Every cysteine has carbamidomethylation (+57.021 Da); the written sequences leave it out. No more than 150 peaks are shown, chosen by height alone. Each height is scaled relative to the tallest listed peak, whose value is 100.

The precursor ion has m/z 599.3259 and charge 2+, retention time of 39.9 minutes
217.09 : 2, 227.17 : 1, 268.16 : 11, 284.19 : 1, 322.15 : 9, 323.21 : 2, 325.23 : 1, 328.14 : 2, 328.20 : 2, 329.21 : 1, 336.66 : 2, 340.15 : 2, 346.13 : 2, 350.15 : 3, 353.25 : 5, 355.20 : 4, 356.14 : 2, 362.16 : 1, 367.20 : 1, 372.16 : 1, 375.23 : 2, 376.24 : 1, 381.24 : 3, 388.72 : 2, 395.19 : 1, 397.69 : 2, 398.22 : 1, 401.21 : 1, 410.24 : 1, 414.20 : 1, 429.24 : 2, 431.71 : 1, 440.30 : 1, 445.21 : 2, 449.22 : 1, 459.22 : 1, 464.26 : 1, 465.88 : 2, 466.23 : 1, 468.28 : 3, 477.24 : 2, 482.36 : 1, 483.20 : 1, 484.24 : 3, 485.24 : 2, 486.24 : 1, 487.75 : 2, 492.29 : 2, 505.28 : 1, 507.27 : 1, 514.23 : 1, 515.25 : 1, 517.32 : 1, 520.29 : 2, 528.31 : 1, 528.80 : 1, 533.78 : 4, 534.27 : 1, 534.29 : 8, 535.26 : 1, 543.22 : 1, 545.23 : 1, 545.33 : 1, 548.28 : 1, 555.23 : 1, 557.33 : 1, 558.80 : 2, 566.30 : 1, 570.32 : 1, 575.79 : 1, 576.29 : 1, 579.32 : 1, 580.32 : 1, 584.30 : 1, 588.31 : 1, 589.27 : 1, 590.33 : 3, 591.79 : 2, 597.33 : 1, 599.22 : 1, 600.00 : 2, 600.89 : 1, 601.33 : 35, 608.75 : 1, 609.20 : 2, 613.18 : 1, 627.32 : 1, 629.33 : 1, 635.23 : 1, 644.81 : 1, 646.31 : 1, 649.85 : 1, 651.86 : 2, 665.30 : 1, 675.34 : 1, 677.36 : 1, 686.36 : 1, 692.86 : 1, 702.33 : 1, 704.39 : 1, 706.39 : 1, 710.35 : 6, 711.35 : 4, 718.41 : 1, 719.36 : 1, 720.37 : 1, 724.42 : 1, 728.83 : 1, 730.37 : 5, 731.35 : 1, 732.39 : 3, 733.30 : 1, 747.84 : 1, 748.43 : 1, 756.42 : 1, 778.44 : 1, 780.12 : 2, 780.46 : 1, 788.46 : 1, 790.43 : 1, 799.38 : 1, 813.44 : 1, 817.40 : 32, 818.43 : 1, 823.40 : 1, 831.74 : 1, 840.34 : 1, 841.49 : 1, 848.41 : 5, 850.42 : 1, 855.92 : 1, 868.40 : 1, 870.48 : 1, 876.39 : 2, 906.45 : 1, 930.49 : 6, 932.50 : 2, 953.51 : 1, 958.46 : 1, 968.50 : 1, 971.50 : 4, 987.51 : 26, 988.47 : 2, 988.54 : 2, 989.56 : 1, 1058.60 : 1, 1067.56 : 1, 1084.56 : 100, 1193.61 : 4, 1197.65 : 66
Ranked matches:
1. LPGLSEPETVR (0.99)
Theoretical neutral mass: 1196.6401 Da; Precursor error: -2.4 ppm; Share of listed intensity explained: 61%; Cleavages seen: 7 of 10; From protein: Probable glycine dehydrogenase (decarboxylating) subunit 2 (gcvPB, Q9A354); Residues: 71-81; Taxon: Caulobacter vibrioides; Observed mass: 1196.637 Da; Termini: one end was not made by the enzyme; Residues the ladder does not order: P7-E8, T9-R11
Interpreted peaks: y(3) at 375.23 | y(5) at 601.33 | y(6) at 730.37 | y(7) at 817.40 | y(8) at 930.49 | y(9) at 987.51 | y(10) at 1084.56 | b(3) at 268.16 | b(4) at 381.24 | b(5) at 468.28 | b(6) at 597.33 | b(8) at 823.40 | y(5)-NH3 at 584.30 | y(7)-H2O at 799.38 | y(10)-H2O²⁺ at 533.78 | y(10)-NH3²⁺ at 534.27 | b(6)-H2O at 579.32 | b(9)-H2O at 906.45 | a(4) at 353.25 | prec-H2O²⁺ at 590.33 | prec at 1197.65 | PGLS internal at 355.20 | PGLSE internal at 484.24

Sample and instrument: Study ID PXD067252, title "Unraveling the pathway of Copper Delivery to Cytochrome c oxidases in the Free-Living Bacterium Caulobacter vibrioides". Source species: Caulobacter vibrioides NA1000. Experimental condition: strain: NA1000; material: whole cells. The proteins had been digested by trypsin. Instrument: timsTOF Pro.